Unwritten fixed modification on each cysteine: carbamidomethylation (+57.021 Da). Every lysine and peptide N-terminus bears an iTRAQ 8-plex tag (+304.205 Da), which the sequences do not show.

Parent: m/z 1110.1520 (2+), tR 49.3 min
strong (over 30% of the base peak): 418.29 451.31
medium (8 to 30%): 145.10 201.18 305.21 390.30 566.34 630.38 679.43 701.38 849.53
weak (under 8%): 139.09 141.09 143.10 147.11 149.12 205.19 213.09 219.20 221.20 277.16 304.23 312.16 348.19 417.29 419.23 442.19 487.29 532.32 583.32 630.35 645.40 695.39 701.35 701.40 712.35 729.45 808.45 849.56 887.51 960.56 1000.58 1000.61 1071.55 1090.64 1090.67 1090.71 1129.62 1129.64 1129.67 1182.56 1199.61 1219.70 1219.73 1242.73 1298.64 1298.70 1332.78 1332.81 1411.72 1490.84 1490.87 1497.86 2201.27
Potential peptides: {"LPDVSALELQGLIDK": "very high"}
Mods: only the fixed ones
Molecular formula: C86[13C]14H171N23[15N]2O30
Calculated mass: 2218.3034 Da
Matched intensity: 55%
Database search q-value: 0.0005
Source protein: Vitamin D-binding protein (GC, A0ABI7XRM3)
Explained peaks: y1 +K (451.31), y2 +D (566.34), y3 +I (679.43), y5 +GL (849.53), y7 +LQ (1090.67), y8 +E (1219.73), y9 +L (1332.81), y11 +SA (1490.87), b1 +L (418.29), b3 +PD (630.38), b4 +V (729.45), b6 +SA (887.51), b7 +L (1000.61), b8 +E (1129.64), b9 +L (1242.73), y6-NH3 (960.56), a1 (390.30), internal PD (213.09), internal PDV (312.16), cleaved tag (305.21)

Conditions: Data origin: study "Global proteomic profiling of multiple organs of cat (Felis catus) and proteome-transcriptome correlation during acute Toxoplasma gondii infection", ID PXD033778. The sample was taken from Felis catus. Sample details: time: 7 days post-infection. Enzyme used for proteolysis: trypsin. Data were collected on TripleTOF 5600.